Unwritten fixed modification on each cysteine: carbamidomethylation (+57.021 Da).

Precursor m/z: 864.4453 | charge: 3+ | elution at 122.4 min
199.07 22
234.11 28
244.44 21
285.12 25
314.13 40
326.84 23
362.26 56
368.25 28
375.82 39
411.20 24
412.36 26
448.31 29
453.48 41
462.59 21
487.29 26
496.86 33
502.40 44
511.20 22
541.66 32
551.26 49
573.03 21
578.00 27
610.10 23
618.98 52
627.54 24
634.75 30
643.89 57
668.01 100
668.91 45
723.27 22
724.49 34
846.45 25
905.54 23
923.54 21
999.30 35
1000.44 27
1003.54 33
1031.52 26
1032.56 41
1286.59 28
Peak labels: {"y2": 234.11, "b2": 285.12, "b5-H3PO4++": 326.84, "b6-H3PO4++": 362.26, "b3-H3PO4": 368.25, "b5++": 375.82, "b6++": 411.20, "y4": 448.31, "b8-H3PO4++": 462.59, "b8++ or b9-H3PO4++": 511.20, "y11++": 573.03, "b10++": 610.10, "b11-H3PO4++": 618.98, "b11++": 668.01, "b6-H3PO4": 723.27, "b12++": 724.49, "y8": 846.45, "b8-H3PO4": 923.54, "y10": 1031.52}
Top hit: RQT[Phospho]FHALSPTDLINAANNVTLSK
Est. probability: 0.99
Other candidates: none found
Chemical formula: C109H180N33O38P
Monoisotopic mass: 2590.2905 Da
Intensity explained: 47%
Bonds covered: 10 of 22
From protein: Pumilio homology domain family member 4 (PUF4, P25339)
Position in protein: 203-225
Species: Saccharomyces cerevisiae
Precursor neutral mass: 2590.314 Da
Order not shown by the fragments: R1-Q2, T3-H5, L7-T10, N14-A15, A16-V19, T20-L21, S22-K23

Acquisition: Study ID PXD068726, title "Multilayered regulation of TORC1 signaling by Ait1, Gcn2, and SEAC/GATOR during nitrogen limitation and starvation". Source organism: Saccharomyces cerevisiae. The study examines how the TORC1 regulators Ait1, Gcn2 and SEAC/GATOR tune TORC1 signalling in budding yeast as cells shift from glutamine to proline medium and then to complete nitrogen starvation. Phosphoproteomics, with total protein measured from the enrichment flow-through, is compared across mutant strains and nitrogen conditions. The protein sample was treated with trypsin for digestion. Measured on Orbitrap Fusion Lumos. Fragment masses are of low resolution, good to about 0.5 m/z.